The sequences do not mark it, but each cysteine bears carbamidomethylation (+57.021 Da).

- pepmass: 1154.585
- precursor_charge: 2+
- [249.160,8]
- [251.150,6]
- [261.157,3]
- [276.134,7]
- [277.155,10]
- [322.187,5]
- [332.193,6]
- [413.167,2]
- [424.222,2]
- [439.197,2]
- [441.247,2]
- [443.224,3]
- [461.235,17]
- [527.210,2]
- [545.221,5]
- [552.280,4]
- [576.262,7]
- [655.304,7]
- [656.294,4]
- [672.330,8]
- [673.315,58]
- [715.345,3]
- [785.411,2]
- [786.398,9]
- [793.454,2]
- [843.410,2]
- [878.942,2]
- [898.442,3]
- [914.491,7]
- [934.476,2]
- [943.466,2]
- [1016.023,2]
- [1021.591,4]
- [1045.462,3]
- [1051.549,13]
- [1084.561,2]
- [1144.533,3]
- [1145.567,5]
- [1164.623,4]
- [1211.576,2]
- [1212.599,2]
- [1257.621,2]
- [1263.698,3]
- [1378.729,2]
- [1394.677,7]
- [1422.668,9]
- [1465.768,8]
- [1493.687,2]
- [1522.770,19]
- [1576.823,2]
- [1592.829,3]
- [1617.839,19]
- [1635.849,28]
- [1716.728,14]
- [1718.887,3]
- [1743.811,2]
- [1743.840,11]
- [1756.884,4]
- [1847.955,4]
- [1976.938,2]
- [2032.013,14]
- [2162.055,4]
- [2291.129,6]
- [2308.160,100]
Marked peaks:
y2	261.157
y3	332.193
y4	461.235
y5	576.262
y6	673.315
y7	786.398
y8	914.491
y9	1051.549
y10	1164.623
y11	1263.698
y12	1378.729
y13	1465.768
y15	1756.884
y15++	878.942
y17	2032.013
b2	277.155
b3	424.222
b4	552.280
b5	715.345
b6	843.410
b8	1045.462
b9	1144.533
b10	1257.621
b11	1394.677
b12	1522.770
b13	1635.849
b15	1847.955
b18	2162.055
y4-H2O	443.224
y6-H2O	655.304
y6-NH3	656.294
b13-H2O	1617.839
a2	249.160
parent-H2O++	1145.567
parent	2308.160
int IH	251.150
int FQ	276.134
int PN(+0.98)EA	413.167
int FQY	439.197
int PN(+0.98)EAN	527.210
Best candidate: YIFQYQSDVIHKIPN(+0.98)EANK
Estimated confidence: 0.99
Other contenders: nothing close
Molecular formula: C106H158N26O32
Calculated monoisotopic mass: 2307.1535 Da
Explained intensity: 81%
Bond coverage: 17 of 18
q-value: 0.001
Residues whose order the peaks leave open: Y1-I2

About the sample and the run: Source species: Nematostella vectensis. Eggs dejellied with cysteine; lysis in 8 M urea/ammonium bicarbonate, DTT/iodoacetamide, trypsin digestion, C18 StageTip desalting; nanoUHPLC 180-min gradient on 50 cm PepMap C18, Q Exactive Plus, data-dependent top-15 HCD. The proteins were cleaved with trypsin. These are deconvoluted peaks, so an ion of higher charge, the precursor included, can appear at its 1+ m/z.